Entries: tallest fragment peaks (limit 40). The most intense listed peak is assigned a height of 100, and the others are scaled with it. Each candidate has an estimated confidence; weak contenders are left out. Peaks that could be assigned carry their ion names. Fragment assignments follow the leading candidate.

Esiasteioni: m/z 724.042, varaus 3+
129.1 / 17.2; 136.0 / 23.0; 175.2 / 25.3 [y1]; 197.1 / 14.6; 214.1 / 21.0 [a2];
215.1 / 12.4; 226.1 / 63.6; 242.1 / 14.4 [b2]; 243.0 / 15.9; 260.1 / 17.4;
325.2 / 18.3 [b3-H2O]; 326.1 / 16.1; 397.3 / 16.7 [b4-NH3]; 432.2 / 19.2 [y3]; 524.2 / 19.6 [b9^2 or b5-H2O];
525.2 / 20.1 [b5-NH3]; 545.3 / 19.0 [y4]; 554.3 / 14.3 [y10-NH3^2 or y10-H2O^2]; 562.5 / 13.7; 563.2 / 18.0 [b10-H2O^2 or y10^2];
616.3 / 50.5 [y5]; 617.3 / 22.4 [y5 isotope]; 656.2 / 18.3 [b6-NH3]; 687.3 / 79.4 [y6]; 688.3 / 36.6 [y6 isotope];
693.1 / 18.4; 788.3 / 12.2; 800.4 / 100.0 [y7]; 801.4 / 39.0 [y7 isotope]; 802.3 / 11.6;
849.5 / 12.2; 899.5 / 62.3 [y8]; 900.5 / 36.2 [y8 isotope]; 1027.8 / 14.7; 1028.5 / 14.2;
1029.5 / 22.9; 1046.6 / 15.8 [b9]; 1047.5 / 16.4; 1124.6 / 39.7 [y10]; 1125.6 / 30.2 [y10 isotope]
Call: QLTAQMMQNPQVLAALQER
Assignment confidence: secure, 99%
Other candidates: none in contention
Mods: none
Chemical formula: C91H156N28O29S2
Theoretical neutral mass: 2169.1034 Da
Intensity explained: 70%
Bond coverage: 9 of 18
Observed mass: 2169.104 Da

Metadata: Sampled organism(s): Xenopus laevis. Conditions of this sample: material: egg extract; extract: biotinylated H3.3 N-terminal tail peptide pull-down, streptavidin beads. The digest was prepared with trypsin. Tandem mass spectra were obtained on Orbitrap Fusion by means of HCD fragmentation. Fragment masses are of low resolution, good to about 0.5 m/z.